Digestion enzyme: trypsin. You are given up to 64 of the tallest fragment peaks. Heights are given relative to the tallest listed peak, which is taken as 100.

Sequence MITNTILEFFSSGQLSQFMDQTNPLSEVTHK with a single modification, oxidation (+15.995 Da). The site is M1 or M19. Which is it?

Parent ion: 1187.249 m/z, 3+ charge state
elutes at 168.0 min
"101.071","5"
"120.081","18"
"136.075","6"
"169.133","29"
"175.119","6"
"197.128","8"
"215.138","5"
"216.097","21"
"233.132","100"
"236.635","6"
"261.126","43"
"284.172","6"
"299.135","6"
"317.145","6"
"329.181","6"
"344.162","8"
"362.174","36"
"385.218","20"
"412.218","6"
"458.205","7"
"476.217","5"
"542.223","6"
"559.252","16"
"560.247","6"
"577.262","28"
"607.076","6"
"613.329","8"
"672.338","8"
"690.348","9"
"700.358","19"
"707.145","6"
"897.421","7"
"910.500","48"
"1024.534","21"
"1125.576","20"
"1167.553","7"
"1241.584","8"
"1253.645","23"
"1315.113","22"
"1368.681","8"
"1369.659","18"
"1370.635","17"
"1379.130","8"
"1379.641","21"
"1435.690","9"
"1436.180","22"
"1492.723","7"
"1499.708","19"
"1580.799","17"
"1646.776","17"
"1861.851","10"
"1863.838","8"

Checked against b2 at 261.126, b3 at 362.174 and b5 at 577.262: M1 fits, no fit for M19. M1 bears the modification, and the peptide is M(ox)ITNTILEFFSSGQLSQFMDQTNPLSEVTHK.

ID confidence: 90%
Annotated peaks: 284.172 [y2] | 385.218 [y3] | 613.329 [y5] | 700.358 [y6] | 910.500 [y8] | 1024.534 [y9] | 1125.576 [y10] | 1253.645 [y11] | 1368.681 [y12] | 1499.708 [y13] | 1646.776 [y14] | 1861.851 [y16] | 1167.553 [y21++] | 1379.130 [y24++] | 1435.690 [y25++] | 261.126 [b2] | 362.174 [b3] | 476.217 [b4] | 577.262 [b5] | 690.348 [b6] | 1370.635 [y24-NH3++] | 197.128 [b2-CH4SO] | 344.162 [b3-H2O] | 412.218 [b4-CH4SO] | 458.205 [b4-H2O] | 559.252 [b5-H2O] | 560.247 [b5-NH3] | 672.338 [b6-H2O] | 233.132 [a2] | 215.138 [int. IT] | 216.097 [int. TN] | 299.135 [int. TNT-H2O] | 317.145 [int. TNT] | 329.181 [int. ITN] | 101.071 [immonium Q] | 120.081 [immonium F] | 1379.641 [y24++ isotope] | 1436.180 [y25++ isotope]